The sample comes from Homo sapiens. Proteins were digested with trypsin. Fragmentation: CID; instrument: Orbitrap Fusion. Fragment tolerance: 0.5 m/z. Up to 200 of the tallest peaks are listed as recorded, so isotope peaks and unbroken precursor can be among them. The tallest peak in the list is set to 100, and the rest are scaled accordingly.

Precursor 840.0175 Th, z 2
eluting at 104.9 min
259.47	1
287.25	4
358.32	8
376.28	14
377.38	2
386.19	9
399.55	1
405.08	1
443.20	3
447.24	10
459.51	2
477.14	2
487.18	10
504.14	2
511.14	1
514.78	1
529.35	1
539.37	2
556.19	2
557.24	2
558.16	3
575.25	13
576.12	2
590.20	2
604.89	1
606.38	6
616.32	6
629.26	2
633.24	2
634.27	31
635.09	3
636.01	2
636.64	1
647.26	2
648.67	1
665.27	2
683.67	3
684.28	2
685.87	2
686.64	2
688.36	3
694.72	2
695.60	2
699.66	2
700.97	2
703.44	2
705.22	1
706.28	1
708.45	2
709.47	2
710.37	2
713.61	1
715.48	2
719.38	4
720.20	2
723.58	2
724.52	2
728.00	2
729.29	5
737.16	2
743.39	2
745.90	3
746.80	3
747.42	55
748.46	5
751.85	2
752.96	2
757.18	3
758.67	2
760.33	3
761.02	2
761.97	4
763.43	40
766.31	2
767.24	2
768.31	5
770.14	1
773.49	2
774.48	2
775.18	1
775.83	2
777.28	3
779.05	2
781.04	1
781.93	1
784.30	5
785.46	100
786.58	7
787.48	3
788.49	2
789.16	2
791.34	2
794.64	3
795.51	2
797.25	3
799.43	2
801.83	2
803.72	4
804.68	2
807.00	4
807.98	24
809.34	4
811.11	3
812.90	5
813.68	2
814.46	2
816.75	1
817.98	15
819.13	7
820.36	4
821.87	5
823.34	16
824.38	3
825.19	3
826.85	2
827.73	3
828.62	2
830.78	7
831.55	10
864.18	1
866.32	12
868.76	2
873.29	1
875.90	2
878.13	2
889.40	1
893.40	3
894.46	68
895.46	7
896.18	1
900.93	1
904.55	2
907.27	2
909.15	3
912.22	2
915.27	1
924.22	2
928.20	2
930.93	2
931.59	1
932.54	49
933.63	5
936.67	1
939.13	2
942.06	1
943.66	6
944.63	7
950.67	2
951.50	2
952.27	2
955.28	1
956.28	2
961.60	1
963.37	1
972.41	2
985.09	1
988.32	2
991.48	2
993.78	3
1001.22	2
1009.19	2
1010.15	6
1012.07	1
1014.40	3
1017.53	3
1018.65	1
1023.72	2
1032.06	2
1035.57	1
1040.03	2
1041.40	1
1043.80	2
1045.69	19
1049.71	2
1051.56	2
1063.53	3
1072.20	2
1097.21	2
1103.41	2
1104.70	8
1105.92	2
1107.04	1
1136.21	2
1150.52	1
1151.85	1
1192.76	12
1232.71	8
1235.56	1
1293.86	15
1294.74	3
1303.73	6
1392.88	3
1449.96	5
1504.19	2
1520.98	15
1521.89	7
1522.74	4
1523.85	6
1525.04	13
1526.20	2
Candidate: (tmt)-GVTFLFPIQAK(tmt)
How sure: high
Molecular formula: C76[13C]8H133N15[15N]2O18
Error: -1.1 ppm
Cleavages seen: 10 of 10
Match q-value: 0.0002
From protein: Nucleolar RNA helicase 2 (DDX21, Q9NR30)
Species: Homo sapiens
Observed mass: 1678.020 Da
Fragment ions: 785.46: y5, 894.46: b6, 747.42: b5, 932.54: y6, 634.27: b4, 1045.69: y7, 1293.86: y9, 376.28: y1, 575.25: y3, 1192.76: y8, 447.24: y2, 487.18: b3, 386.19: b2, 1104.70: b8, 1232.71: b9, 895.46: b6 M+1, 786.58: y5 M+1, 606.38: a4, 616.32: b4-H2O, 1303.73: b10, 933.63: y6 M+1, 748.46: b5 M+1, 287.25: b1, 688.36: y4, 1294.74: y9 M+1, 635.09: b4 M+1, 1392.88: y10, 991.48: b7, 576.12: y3 M+1, 377.38: y1 M+1